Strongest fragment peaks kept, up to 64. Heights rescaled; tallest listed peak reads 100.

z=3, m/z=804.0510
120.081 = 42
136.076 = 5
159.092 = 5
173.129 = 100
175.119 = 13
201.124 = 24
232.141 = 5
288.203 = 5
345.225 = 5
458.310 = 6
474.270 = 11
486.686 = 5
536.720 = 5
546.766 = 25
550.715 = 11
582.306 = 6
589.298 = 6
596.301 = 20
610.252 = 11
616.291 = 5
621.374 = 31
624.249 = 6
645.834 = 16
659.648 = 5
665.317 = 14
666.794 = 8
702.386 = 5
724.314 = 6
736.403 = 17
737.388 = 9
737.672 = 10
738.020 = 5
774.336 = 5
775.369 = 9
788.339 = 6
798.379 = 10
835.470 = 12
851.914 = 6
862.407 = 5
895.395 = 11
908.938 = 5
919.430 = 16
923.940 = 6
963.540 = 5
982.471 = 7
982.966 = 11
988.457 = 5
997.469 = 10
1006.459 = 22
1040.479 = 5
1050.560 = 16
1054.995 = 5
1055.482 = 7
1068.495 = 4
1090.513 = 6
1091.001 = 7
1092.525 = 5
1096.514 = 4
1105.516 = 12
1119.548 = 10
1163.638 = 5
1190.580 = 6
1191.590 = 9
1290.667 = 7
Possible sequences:
- SITDFGSPEQFLSQVDYLLGR, carrying a potassium ion in place of a proton (+37.956 Da) at an undetermined site, highly likely
What each peak is: 120.08 [F immonium], 136.08 [Y immonium], 173.13 [a2], 175.12 [y1], 201.12 [b2], 232.14 [y2], 345.23 [y3], 458.31 [y4], 621.37 [y5], 736.40 [y6], 798.38 [p-NH3 3+], 835.47 [y7], 851.91 [y14 2+], 923.94 [y16 2+], 997.47 [y17 2+], 1050.56 [y9], 1055.00 [y18 2+], 1096.51 [y19-H2O 2+], 1105.52 [y19 2+], 1163.64 [y10]

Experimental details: The protein sample was treated with trypsin for digestion. The data were collected using HCD fragmentation.